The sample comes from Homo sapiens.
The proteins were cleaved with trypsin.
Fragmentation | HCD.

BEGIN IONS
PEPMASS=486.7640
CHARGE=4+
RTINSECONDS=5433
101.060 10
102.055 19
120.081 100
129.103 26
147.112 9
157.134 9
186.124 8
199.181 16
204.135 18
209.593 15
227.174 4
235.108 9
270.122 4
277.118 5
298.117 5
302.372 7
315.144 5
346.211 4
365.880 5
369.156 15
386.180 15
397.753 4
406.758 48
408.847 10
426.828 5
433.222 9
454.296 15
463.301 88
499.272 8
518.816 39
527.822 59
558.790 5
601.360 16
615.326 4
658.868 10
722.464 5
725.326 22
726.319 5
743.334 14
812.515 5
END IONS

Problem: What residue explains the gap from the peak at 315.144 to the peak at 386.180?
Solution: For a gap of 71.036, the match is alanine (A), with residue mass 71.037.

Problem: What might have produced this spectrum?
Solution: QWALEDFEIGRPLGKGK, very strong

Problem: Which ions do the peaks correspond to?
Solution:
- E immonium, 102.06
- F immonium, 120.08
- y1-H2O, 129.10
- y1, 147.11
- y2-H2O, 186.12
- y2, 204.14
- int(FE), 277.12
- b2-NH3, 298.12
- b2, 315.14
- b3-NH3, 369.16
- b3, 386.18
- y8++, 406.76
- y9++, 463.30
- b4, 499.27
- y10-H2O++, 518.82
- y10++, 527.82
- y11++, 601.36
- y12++, 658.87
- b6-H2O, 725.33
- b6-NH3, 726.32
- b6, 743.33
- y8, 812.52